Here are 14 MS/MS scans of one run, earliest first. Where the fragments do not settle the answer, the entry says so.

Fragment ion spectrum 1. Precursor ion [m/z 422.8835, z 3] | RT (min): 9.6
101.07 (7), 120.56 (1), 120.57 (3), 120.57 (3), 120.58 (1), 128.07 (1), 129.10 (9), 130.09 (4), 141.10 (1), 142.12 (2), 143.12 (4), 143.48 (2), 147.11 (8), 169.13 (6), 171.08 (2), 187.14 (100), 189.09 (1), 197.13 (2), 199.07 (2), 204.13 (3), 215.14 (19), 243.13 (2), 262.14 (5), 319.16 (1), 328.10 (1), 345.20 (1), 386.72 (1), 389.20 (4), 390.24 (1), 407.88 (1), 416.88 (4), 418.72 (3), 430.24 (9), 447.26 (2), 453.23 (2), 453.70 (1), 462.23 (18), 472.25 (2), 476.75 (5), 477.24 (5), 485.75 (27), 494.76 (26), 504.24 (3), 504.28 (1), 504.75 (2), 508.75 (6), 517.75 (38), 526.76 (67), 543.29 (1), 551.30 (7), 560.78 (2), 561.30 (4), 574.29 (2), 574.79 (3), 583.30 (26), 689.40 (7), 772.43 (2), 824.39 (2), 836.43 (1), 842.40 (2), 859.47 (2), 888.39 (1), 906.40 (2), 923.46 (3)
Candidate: TLESM(+15.99)KNK(+57.02)DK, 0.55; or TLESM(+15.99)KNKD(+57.02)K, 0.15
Assignments for the leading candidate: a2 187.14; y8²⁺ 526.76; y8-H2O²⁺ 517.75; y8-CH4SO²⁺ 494.76; y9²⁺ 583.30; b2 215.14; y7²⁺ 462.23; y1-H2O 129.10; y7-CH4SO²⁺ 430.24; y1 147.11; y9-CH4SO²⁺ 551.30; y5 689.40; y2 262.14; p-H2O³⁺ 416.88; y1-NH3 130.09; y4 561.30; y9³⁺ 389.20; y7 923.46; y9-H2O²⁺ 13C 574.79; y6²⁺ 418.72; y7-CH4SO 859.47; b2-H2O 197.13; internal LE 243.13; y9-H2O²⁺ 574.29; y7-H2O²⁺ 453.23; y3 447.26; y6-CH4SO 772.43; y6-CH4SO²⁺ 386.72; y4-H2O 543.29; y5²⁺ 345.20; y6 836.43

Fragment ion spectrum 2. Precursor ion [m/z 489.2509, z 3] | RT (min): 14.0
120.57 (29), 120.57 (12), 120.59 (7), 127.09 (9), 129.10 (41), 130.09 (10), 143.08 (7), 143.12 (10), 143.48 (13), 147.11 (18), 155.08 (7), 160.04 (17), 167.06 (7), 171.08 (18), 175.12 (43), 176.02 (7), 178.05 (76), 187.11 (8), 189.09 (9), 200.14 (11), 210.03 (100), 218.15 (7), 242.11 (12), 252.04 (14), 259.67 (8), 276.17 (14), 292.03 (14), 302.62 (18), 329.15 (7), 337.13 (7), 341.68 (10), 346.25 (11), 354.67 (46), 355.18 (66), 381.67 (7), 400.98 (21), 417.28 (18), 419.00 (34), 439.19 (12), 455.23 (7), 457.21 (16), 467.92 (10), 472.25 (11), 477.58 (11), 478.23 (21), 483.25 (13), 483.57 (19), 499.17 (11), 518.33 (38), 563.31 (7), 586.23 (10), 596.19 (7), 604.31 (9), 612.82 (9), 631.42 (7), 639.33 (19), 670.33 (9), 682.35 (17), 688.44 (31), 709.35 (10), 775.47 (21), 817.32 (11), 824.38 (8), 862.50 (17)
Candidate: STAS(-18.01)QM(+15.99)SSGITAAKK, 0.65; or ST(-18.01)ASQM(+15.99)SSGITAAKK, 0.10; or S(-18.01)TASQM(+15.99)SSGITAAKK, 0.05
Assignments for the leading candidate: y1-H2O 129.10; y5 518.33; y7 688.44; y8 775.47; p-NH3³⁺ 483.57; y13²⁺ 639.33; y4 417.28; b2-H2O 171.08; y1 147.11; y9 862.50; b5 457.21; p-H2O³⁺ 483.25; b3-H2O 242.11; b5-H2O 439.19; b9-H2O 817.32; y3 346.25; p-CH4SO³⁺ 467.92; y1-NH3 130.09; b6-H2O 586.23; b2 189.09; y5²⁺ 259.67; y6 631.42; b4 329.15

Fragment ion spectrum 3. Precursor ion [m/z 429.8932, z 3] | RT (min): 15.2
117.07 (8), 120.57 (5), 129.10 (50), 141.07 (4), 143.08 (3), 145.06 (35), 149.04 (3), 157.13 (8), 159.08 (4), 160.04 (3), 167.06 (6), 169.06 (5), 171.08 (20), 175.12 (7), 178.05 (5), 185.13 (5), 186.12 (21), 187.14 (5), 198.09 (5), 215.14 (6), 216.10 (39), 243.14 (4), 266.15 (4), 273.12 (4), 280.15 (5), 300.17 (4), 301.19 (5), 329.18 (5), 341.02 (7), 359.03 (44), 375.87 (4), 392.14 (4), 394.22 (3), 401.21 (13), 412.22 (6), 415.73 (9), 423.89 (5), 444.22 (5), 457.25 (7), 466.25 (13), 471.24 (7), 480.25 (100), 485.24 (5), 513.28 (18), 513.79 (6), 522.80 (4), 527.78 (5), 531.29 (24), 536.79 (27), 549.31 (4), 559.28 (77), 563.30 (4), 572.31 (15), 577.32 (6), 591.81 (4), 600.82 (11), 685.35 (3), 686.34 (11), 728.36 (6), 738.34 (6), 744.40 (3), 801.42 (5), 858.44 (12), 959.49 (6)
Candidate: SGALTGGGKPT(+27.99)TGR, 0.45; or SGALTGGGKPTT(+27.99)GR, 0.45
Assignments for the leading candidate: y10²⁺ 480.25; y5 559.28; b3 216.10; b2 145.06; y11²⁺ 536.79; internal GK 186.12; y12²⁺ 572.31; y8²⁺ 401.21; y9 858.44; y13²⁺ 600.82; a2 117.07; internal AL-CO 157.13; y10-H2O²⁺ 471.24; y1 175.12; internal LT 215.14; y10 959.49; b5-H2O 412.22; b4 329.18; internal AL 185.13; y4-H2O 444.22; p-H2O³⁺ 423.89; y8 801.42; internal LT-CO 187.14; y5²⁺ 280.15; b3-H2O 198.09; y11-H2O²⁺ 527.78; a4 301.19; internal GGK 243.14; y12-H2O²⁺ 563.30; internal GGGK 300.17; internal TG 159.08; y13-H2O²⁺ 591.81; internal TG-H2O 141.07; internal TGGG 273.12; y7 744.40

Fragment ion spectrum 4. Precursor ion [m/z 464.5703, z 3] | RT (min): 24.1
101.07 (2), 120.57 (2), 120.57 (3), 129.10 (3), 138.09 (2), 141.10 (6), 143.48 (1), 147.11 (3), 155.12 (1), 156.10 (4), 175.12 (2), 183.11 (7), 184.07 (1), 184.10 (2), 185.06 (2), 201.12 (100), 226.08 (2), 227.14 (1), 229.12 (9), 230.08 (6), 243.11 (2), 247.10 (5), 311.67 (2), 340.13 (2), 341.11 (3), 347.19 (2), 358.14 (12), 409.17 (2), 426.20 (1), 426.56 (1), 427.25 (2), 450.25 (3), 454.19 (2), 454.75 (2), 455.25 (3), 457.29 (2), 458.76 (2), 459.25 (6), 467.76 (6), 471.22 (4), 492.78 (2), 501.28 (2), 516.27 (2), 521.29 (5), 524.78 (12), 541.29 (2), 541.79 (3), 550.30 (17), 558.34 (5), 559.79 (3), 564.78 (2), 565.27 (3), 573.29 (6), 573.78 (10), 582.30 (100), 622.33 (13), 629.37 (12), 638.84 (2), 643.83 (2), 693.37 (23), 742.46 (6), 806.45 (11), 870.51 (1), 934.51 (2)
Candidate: DLN(+0.98)NQLATAM(+15.99)RK, 0.95
Formula: C56H98N18O21S | Explained intensity: 84% | Bond coverage: 10 of 11 | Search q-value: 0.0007
Assignments: y10²⁺ 582.30; a2 201.12; y6 693.37; y10-CH4SO²⁺ 550.30; y5 622.33; y9²⁺ 524.78; internal N(+0.98)NQ 358.14; y6-CH4SO 629.37; y7 806.45; y10-NH3²⁺ 573.78; b2 229.12; internal N(+0.98)N 230.08; y10-H2O²⁺ 573.29; y7-CH4SO 742.46; y8²⁺ 467.76; y8-NH3²⁺ 459.25; y5-CH4SO 558.34; y4 521.29; internal LN(+0.98)NQ 471.22; y1-H2O 129.10; y1 147.11; y3 450.25; y8-H2O²⁺ 458.76; y8 934.51; y9-NH3²⁺ 516.27; y6²⁺ 347.19; immonium Q 101.07; y5²⁺ 311.67; y4-CH4SO 457.29; internal NQ 243.11; y9-CH4SO²⁺ 492.78; y11²⁺ 638.84; y8-CH4SO 870.51

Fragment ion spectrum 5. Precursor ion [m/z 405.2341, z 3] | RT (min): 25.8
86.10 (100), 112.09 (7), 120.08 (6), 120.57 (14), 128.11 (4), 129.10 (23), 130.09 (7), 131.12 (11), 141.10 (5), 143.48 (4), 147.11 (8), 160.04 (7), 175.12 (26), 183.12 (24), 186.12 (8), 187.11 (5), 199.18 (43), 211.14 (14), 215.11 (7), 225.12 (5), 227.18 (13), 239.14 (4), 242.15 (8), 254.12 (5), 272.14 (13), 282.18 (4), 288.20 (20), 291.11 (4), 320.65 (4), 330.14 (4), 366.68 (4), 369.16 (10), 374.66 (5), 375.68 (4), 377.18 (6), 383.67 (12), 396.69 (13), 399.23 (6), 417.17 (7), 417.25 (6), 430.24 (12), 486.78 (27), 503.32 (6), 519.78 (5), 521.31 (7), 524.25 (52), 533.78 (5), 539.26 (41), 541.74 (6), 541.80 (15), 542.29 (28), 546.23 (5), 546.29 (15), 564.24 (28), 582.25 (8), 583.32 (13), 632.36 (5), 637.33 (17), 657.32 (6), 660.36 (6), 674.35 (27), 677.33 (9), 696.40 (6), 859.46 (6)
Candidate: LQLK(+57.02)QEEIR, 0.90
Formula: C52H92N16O17 | Explained intensity: 38% | Bond coverage: 7 of 8 | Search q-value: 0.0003
Assignments: immonium L/I 86.10; y8-NH3²⁺ 542.29; y7²⁺ 486.78; y5 674.35; y1 175.12; y2 288.20; y4 546.29; y8-H2O²⁺ 541.80; y6²⁺ 430.24; b2 242.15; immonium R-NH3 112.09; b6²⁺ 399.23; y5-NH3 657.32; y6 859.46; y3 417.25; b2-NH3 225.12

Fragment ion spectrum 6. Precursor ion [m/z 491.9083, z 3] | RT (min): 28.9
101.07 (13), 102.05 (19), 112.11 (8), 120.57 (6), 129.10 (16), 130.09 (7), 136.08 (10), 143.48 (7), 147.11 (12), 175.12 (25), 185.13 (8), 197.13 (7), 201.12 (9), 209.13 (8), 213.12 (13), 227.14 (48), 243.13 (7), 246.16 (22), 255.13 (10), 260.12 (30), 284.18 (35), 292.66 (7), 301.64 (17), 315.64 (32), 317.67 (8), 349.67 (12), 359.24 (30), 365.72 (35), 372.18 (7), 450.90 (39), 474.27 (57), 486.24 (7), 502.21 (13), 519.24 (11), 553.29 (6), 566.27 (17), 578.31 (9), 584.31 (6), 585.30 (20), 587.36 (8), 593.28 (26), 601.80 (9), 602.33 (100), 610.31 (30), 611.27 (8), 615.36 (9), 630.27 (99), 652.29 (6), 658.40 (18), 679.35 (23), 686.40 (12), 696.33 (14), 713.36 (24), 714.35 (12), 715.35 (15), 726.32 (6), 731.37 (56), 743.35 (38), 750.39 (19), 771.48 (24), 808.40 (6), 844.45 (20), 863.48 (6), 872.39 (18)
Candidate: (+26.02)-DRM(+15.99)GQLEQDIAR, 0.80
Assignments: y5 602.33; b5 630.27; y4 474.27; y6 731.37; b6 743.35; b5²⁺ 315.64; y3 359.24; y1 175.12; y6-H2O 713.36; b6-CH4SO 679.35; y2 246.16; y7 844.45; y5-NH3 585.30; immonium E 102.05; b7 872.39; b5-CH4SO 566.27; a6 715.35; immonium Q 101.07; b4 502.21; internal IA 185.13; internal LE 243.13; y5-H2O²⁺ 292.66; b6²⁺ 372.18; y5-H2O 584.31; b6-NH3 726.32

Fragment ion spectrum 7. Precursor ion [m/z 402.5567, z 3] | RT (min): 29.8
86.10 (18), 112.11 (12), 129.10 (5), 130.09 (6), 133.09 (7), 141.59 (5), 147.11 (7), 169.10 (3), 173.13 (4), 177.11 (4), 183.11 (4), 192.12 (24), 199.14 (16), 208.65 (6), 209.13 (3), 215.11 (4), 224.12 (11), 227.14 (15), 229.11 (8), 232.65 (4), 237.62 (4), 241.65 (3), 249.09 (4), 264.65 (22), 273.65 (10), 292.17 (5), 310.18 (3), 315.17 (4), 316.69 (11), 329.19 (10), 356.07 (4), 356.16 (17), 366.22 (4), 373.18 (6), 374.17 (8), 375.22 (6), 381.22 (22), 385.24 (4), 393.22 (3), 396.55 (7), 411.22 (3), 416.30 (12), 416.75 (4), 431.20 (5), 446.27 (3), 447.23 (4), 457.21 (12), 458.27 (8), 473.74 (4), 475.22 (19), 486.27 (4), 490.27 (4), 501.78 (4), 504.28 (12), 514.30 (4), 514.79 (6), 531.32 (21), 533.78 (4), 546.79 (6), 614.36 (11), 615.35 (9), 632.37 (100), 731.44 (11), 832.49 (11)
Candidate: (+26.02)-ISM(+15.99)TVTDRIK, 0.90
Explained intensity: 70% | Bond coverage: 9 of 9 | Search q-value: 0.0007
Assignments: y5 632.37; p-CH4SO³⁺ 381.22; y4 531.32; b4 475.22; immonium L/I 86.10; b3-H2O 356.16; a2 199.14; b2 227.14; a1 112.11; y3 416.30; b4-H2O 457.21; y5²⁺ 316.69; y5-H2O 614.36; y6 731.44; y7 832.49; y5-NH3 615.35; b3 374.17; y8-CH4SO²⁺ 458.27; y1 147.11; p-H2O³⁺ 396.55; internal TDR 373.18; y3²⁺ 208.65; y1-NH3 130.09; y1-H2O 129.10; y6²⁺ 366.22; a4 447.23; y8²⁺ 490.27; y9-CH4SO²⁺ 501.78; y9²⁺ 533.78; b8²⁺ 473.74; y7²⁺ 416.75; y4-NH3 514.30; internal M(+15.99)T 249.09; internal TDRI 486.27; b4-CH4SO 411.22; b2-H2O 209.13; b3-CH4SO 310.18

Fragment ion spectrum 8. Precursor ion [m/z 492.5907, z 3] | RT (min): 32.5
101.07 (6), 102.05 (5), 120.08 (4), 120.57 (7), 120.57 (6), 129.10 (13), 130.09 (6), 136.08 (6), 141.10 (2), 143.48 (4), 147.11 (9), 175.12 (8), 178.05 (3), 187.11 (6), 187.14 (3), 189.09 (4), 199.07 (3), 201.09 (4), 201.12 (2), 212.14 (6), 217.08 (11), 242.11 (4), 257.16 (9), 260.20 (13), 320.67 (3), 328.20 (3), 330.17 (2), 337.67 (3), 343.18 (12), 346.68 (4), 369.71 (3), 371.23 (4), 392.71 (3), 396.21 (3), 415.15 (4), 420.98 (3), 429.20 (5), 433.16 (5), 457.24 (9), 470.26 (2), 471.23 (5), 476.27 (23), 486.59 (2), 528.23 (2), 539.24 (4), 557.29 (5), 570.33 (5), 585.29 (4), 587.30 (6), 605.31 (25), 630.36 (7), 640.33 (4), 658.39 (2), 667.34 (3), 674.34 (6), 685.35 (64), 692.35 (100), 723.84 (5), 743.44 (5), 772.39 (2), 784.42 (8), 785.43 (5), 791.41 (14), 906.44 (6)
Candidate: AK(+57.02)AELDVSESELK, 0.45; or (+57.02)-AKAELDVSESELK, 0.25
Assignments for the leading candidate: y6 692.35; b6 685.35; y5 605.31; y4 476.27; y7 791.41; y1-H2O 129.10; y2 260.20; b6²⁺ 343.18; internal SE 217.08; y1 147.11; b4 457.24; b2 257.16; b7 784.42; internal VS 187.11; y6-H2O 674.34; y1-NH3 130.09; y8 906.44; y5-H2O 587.30; b5 570.33; immonium E 102.05; internal AELD 429.20; internal SESE 433.16; b2-H2O²⁺ 120.08; internal SE-CO 189.09; internal AE 201.09; y3-H2O 371.23; y6²⁺ 346.68; b6-H2O 667.34; y6-H2O²⁺ 337.67; b7²⁺ 392.71; y7²⁺ 396.21; b3 328.20; internal SE-H2O 199.07; p-H2O³⁺ 486.59; internal SEL 330.17

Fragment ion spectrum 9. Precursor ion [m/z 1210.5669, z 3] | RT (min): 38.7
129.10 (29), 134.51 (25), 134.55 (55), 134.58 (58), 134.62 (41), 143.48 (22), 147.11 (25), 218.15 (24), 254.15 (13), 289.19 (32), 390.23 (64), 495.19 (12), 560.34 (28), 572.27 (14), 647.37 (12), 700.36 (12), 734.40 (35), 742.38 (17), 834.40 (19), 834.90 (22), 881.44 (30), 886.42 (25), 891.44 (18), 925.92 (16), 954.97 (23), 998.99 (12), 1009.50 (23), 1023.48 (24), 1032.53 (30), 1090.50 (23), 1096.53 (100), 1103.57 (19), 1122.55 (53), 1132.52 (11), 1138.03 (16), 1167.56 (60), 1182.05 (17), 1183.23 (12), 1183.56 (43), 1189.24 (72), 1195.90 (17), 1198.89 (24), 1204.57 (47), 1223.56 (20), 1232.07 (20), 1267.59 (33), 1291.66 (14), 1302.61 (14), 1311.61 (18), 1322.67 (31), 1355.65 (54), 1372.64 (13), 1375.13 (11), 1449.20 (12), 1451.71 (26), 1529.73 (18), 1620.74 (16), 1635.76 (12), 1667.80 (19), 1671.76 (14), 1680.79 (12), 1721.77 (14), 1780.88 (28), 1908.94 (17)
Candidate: GTIANDKGEHVSIESEIQSC(+47.98)KSTASQM(+15.99)SSGITAAK, 0.85
Formula: C145H245N43O61S2 | Explained intensity: 72% | Bond coverage: 23 of 34 | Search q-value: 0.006
Assignments: y11 1096.53; p-CH4SO³⁺ 1189.24; y4 390.23; y12 1167.56; y14 1355.65; b11 1122.55; p-H2O³⁺ 1204.57; y8 734.40; b24²⁺ 1267.59; y3 289.19; b13 1322.67; y11-CH4SO 1032.53; y9 881.44; y1-H2O 129.10; y6 560.34; b17 1780.88; b14 1451.71; b9 886.42; y1 147.11; b10 1023.48; y2 218.15; b18²⁺ 954.97; y10 1009.50; b16²⁺ 13C 834.90; b23-NH3²⁺ 1223.56; b23²⁺ 1232.07; b16 1667.80; y12-CH4SO 1103.57; b16²⁺ 834.40; y29²⁺ 1529.73; y15²⁺ 742.38; b18 1908.94; b31²⁺ 1620.74; b21²⁺ 1138.03; b6 572.27; y17 1721.77; y14-CH4SO 1291.66; b3-H2O 254.15; y26²⁺ 1372.64; b7 700.36; y7 647.37; internal QSC(+47.98)K 495.19; b26²⁺ 1375.13

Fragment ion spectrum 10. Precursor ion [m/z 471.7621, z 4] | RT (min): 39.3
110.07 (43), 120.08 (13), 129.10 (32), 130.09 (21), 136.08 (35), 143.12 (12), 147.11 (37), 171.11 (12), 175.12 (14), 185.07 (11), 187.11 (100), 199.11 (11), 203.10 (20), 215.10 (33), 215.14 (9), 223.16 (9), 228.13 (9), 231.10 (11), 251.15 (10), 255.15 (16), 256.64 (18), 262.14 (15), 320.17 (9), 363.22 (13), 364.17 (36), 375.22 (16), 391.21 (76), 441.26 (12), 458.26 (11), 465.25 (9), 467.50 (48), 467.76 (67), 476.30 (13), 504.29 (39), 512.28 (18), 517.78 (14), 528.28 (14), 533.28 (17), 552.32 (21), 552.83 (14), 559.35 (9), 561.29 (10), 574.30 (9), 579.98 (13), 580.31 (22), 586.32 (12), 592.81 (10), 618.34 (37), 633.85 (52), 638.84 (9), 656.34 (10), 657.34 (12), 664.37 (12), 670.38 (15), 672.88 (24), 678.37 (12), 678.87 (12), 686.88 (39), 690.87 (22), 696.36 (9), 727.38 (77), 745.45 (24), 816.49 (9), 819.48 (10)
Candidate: RYALNYQRPPLHIDK, 0.99
Formula: C86H134N26O22 | Explained intensity: 56% | Bond coverage: 10 of 14 | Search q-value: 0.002 | Specificity: one end was not made by the enzyme
Assignments: b3 391.21; p-NH3⁴⁺ 13C 467.76; y10²⁺ 633.85; p-NH3⁴⁺ 467.50; immonium H 110.07; b11²⁺ 686.88; b4 504.29; b5 618.34; y1 147.11; immonium Y 136.08; y1-H2O 129.10; y11²⁺ 690.87; b14³⁺ 13C 580.31; y9²⁺ 552.32; y1-NH3 130.09; y4 512.28; y4²⁺ 256.64; b8²⁺ 533.28; y3 375.22; y2 262.14; b14³⁺ 579.98; a4 476.30; a3 363.22; b11-NH3²⁺ 13C 678.87; b11-NH3²⁺ 678.37; internal LH 251.15; y7 819.48; internal LN 228.13; internal LH-CO 223.16; b2 320.17

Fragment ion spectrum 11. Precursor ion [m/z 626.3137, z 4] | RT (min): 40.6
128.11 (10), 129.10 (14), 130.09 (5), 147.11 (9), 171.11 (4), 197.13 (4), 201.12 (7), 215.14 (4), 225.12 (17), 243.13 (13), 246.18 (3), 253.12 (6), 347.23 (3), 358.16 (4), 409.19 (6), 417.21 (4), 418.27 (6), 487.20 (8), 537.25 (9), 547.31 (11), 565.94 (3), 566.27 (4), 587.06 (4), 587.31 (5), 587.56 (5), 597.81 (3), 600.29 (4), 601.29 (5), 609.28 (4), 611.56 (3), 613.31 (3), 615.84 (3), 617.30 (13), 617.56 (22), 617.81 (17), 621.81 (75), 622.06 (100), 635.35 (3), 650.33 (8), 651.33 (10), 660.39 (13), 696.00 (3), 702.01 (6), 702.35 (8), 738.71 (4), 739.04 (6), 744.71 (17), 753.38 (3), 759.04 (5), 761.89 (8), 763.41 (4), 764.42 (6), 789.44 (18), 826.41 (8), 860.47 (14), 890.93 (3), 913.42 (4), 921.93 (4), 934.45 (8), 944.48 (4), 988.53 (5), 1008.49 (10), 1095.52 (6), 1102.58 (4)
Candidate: (+42.01)-DLKVHSEEYEKNQAEIEATVK, 0.80; or DLK(+42.01)VHSEEYEKNQAEIEATVK, 0.05
Assignments for the leading candidate: p-NH3⁴⁺ 622.06; p-H2O⁴⁺ 621.81; y7 789.44; y19³⁺ 744.71; y1-H2O 129.10; y8 860.47; a2 243.13; y6 660.39; y5 547.31; y1 147.11; y18³⁺ 13C 702.35; y16²⁺ 934.45; y14²⁺ 826.41; y13²⁺ 761.89; y4-NH3²⁺ 201.12; b2-H2O 253.12; y4 418.27; y18³⁺ 702.01; y1-NH3 130.09; y20⁴⁺ 13C 587.31; y9 988.53; y20⁴⁺ 13C2 587.56; y20⁴⁺ 587.06; b7-H2O²⁺ 417.21; b15-NH3²⁺ 913.42; y10 1102.58; b15²⁺ 921.93; y2 246.18; y13-NH3²⁺ 753.38; y11²⁺ 615.84; y15²⁺ 890.93; b5 635.35; y3 347.23

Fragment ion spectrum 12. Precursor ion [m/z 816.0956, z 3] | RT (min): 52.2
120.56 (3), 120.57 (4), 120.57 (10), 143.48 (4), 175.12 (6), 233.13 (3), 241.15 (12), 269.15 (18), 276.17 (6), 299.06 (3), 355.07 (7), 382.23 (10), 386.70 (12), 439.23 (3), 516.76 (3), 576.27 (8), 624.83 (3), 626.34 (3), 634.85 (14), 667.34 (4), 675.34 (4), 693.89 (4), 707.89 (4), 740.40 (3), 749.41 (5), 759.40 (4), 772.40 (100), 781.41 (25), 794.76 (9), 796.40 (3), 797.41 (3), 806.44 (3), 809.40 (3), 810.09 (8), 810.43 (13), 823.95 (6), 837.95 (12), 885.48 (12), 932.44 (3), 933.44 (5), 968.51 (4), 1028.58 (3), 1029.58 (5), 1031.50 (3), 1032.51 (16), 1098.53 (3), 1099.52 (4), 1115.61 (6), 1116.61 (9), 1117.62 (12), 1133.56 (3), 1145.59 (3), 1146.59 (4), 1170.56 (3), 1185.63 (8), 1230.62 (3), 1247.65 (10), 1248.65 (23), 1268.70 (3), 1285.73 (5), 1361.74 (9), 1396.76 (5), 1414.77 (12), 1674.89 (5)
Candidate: no peptide assigned

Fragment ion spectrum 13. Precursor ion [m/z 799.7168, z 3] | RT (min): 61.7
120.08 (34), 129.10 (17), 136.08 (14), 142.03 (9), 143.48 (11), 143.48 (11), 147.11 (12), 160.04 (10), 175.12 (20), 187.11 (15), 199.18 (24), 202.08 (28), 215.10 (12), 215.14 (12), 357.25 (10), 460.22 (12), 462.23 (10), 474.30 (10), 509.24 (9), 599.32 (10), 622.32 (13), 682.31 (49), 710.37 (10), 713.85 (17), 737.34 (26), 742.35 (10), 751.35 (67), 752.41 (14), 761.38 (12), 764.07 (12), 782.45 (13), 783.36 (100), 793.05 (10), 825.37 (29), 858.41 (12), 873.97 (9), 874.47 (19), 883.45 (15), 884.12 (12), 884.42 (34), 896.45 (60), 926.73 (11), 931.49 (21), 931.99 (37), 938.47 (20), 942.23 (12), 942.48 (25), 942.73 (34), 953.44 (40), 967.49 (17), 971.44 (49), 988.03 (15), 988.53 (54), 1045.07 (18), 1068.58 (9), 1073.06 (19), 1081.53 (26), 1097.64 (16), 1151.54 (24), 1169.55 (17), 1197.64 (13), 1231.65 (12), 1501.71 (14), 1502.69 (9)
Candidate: no reliable match

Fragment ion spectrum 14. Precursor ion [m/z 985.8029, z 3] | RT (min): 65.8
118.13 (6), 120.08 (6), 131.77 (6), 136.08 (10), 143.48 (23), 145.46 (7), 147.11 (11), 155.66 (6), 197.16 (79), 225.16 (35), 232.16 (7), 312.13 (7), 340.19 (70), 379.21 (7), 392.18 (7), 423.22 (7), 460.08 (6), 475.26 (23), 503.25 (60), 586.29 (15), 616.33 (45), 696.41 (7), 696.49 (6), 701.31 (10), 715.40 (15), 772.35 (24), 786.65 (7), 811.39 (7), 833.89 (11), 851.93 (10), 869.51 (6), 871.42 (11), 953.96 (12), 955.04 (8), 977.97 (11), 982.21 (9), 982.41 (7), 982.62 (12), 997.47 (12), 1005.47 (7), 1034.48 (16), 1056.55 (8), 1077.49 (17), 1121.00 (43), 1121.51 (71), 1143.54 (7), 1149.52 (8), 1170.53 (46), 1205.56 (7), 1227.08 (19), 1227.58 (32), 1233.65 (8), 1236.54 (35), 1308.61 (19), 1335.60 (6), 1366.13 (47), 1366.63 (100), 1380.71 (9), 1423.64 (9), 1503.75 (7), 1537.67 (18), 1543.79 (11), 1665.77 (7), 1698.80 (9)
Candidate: (+26.02)-VVDYLVSC(+57.02)SGALKDSVSDYVADYFEK, 0.85
Explained intensity: 78% | Bond coverage: 19 of 25 | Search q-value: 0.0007
Assignments: y24²⁺ 13C 1366.63; a2 197.16; y20²⁺ 13C 1121.51; b3 340.19; b4 503.25; y24²⁺ 1366.13; y21²⁺ 1170.53; b5 616.33; y20²⁺ 1121.00; y10 1236.54; b2 225.16; y22²⁺ 13C 1227.58; y6 772.35; a4 475.26; y22²⁺ 1227.08; y23²⁺ 1308.61; y13 1537.67; y19²⁺ 1077.49; y8 1034.48; y4 586.29; b6 715.40; y18²⁺ 997.47; y17²⁺ 953.96; y7 871.42; y1 147.11; y5 701.31; immonium Y 136.08; y9 1149.52; y3 423.22; y14 1665.77; internal DYL 392.18; immonium F 120.08

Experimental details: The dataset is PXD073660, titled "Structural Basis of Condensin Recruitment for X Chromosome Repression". The analysed material came from Caenorhabditis elegans. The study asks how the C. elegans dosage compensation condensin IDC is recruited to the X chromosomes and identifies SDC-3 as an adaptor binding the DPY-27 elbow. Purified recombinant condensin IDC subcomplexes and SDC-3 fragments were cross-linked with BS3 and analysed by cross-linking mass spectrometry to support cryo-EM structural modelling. The sample: treatment: BS3 cross-linking; dose: 0.5 mM BS3; extract: in-gel trypsin digest of cross-linked bands. The enzyme used for digestion was trypsin. Instrument = Orbitrap Ascend.